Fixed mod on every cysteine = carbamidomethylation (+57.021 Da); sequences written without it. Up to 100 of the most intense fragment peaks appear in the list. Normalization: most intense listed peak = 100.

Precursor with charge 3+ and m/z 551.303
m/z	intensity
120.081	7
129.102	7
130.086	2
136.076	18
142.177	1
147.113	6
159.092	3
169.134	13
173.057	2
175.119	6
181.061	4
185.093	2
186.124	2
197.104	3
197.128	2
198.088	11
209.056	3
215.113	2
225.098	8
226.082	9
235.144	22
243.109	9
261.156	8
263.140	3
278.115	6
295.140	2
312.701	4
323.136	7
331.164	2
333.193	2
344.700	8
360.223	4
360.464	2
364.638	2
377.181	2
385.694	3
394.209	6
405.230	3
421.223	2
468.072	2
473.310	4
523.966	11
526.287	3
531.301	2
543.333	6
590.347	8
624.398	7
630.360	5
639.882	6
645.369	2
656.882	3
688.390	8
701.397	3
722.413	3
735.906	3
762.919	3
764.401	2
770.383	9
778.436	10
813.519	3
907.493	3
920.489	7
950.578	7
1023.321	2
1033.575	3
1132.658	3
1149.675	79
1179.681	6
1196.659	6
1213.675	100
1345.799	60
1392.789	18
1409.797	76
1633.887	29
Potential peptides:
1. QNPVPSLLDM[+15.9949]PIRR (0.90)
Calculated monoisotopic mass: 1650.8876 Da
Intensity explained: 56%
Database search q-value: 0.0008
Assignments:
* 175.119 = y(1)
* 688.390 = y(5)
* 344.700 = y(5)++
* 1213.675 = y(10)
* 656.882 = y(11)++
* 1409.797 = y(12)
* 243.109 = b(2)
* 624.398 = y(5)-CH4SO
* 312.701 = y(5)-CH4SO++
* 1149.675 = y(10)-CH4SO
* 1196.659 = y(10)-NH3
* 1345.799 = y(12)-CH4SO
* 225.098 = b(2)-H2O
* 226.082 = b(2)-NH3
* 323.136 = b(3)-NH3
* 421.223 = b(4)-H2O
* 215.113 = a(2)
* 526.287 = internal PSLLD

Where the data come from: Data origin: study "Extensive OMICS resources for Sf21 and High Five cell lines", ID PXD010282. The study's record names Spodoptera frugiperda and Trichoplusia ni. Recorded for this sample: strain: High Five; material: cells; extract: tryptic peptides, high pH reversed-phase prefractionated; method: MaxQuant Andromeda peak list, HCD FTMS. Protease for the digest: trypsin. Where isotope peaks gave a fragment's charge, it was converted to its singly charged m/z.